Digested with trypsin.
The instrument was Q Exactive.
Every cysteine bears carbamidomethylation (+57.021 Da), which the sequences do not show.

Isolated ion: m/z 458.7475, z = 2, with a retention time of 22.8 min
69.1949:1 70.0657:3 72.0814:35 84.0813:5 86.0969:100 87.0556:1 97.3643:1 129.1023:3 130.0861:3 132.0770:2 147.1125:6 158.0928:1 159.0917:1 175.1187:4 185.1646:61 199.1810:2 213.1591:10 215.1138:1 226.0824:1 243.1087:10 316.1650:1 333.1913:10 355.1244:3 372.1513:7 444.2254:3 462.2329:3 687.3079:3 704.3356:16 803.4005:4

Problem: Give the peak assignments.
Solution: 147.1125 = y1, 333.1913 = y2, 462.2329 = y3, 704.3356 = y5, 803.4005 = y6, 213.1591 = b2, 129.1023 = y1-H2O, 130.0861 = y1-NH3, 316.1650 = y2-NH3, 444.2254 = y3-H2O, 687.3079 = y5-NH3, 185.1646 = a2, 215.1138 = int NQ-CO, 243.1087 = int NQ, 372.1513 = int NQE, 72.0814 = imm. V, 84.0813 = imm. K-NH3, 86.0969 = imm. L/I, 87.0556 = imm. N, 159.0917 = imm. W

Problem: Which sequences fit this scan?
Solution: LVNQEWK, very strong

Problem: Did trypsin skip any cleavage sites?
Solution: It has none.